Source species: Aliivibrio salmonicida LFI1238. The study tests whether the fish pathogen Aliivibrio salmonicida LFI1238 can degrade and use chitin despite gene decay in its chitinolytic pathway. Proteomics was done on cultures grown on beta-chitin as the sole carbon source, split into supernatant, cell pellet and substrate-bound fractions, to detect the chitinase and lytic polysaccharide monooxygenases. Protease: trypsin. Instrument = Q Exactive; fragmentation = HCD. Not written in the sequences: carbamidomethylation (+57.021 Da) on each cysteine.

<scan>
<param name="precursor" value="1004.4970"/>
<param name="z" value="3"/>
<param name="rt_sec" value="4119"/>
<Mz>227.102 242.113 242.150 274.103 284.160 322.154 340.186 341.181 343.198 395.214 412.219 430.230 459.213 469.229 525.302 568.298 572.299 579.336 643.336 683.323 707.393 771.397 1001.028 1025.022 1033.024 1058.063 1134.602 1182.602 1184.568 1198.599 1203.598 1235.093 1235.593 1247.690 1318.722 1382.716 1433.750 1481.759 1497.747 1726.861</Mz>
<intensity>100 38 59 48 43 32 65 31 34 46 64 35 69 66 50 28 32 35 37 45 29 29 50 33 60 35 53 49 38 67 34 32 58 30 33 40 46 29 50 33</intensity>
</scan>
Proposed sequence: GIATSLTGDMPEIEVDAINEALQALHM[+15.9949]R
Probability: 99%
Could also be: none found
Modified residues: oxidation on M27 | Chemical formula: C127H211N35O45S2 | Precursor error: -1.6 ppm | Bonds covered: 14 of 27 | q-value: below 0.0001 | From protein: Peptidyl-prolyl cis-trans isomerase (fklB, B6ELM8) | Protein positions: 41-68
Peaks accounted for: 322.15 = y2; 459.21 = y3; 572.30 = y4; 643.34 = y5; 771.40 = y6; 1198.60 = y10; 1382.72 = y12; 1497.75 = y13; 1033.02 = y18²⁺; 1184.57 = y21²⁺; 1235.09 = y22²⁺; 242.15 = b3; 343.20 = b4; 430.23 = b5; 395.21 = y3-CH4SO; 579.34 = y5-CH4SO; 707.39 = y6-CH4SO; 1134.60 = y10-CH4SO; 1247.69 = y11-CH4SO; 1318.72 = y12-CH4SO; 1433.75 = y13-CH4SO; 1001.03 = y18-CH4SO²⁺; 412.22 = b5-H2O; 525.30 = b6-H2O; 227.10 = int(PE); 274.10 = int(TGD); 340.19 = int(PEI); 469.23 = int(PEIE); 568.30 = int(PEIEV); 683.32 = int(PEIEVD); 1235.59 = y22²⁺ M+1